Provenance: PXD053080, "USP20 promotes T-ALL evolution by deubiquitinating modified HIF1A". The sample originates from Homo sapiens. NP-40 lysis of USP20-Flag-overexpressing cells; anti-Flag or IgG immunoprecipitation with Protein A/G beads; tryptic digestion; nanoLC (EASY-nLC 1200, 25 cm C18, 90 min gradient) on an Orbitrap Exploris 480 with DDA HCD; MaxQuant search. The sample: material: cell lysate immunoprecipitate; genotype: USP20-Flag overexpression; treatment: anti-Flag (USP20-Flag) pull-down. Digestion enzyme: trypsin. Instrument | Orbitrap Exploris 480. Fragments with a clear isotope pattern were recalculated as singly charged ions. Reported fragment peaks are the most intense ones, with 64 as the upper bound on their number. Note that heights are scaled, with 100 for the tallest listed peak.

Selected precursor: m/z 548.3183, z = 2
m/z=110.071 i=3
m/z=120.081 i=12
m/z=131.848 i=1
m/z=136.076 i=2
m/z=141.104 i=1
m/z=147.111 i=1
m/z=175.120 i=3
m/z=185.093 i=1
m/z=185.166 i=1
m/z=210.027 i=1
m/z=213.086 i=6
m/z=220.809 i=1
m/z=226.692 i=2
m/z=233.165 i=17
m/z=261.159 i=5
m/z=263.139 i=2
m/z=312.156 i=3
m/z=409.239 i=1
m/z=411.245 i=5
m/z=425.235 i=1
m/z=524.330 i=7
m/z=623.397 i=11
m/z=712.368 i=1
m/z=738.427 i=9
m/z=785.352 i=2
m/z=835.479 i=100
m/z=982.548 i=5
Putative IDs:
#1 IFPDVLVHR, probability 0.99
Mods: none
Monoisotopic mass: 1094.6237 Da
Matched intensity: 92%
Cleavages seen: 7 of 8
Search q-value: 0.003
Precursor neutral mass: 1094.622 Da
Cleavage: one end was not made by the enzyme
Residues whose order the peaks leave open: V7-H8
Annotation: y(1) = 175.120, y(3) = 411.245, y(4) = 524.330, y(5) = 623.397, y(6) = 738.427, y(7) = 835.479, y(8) = 982.548, b(2) = 261.159, y(7)-H2O++ = 409.239, a(2) = 233.165, int PD-CO = 185.093, int PD = 213.086, int PDV = 312.156, immonium H = 110.071, immonium F = 120.081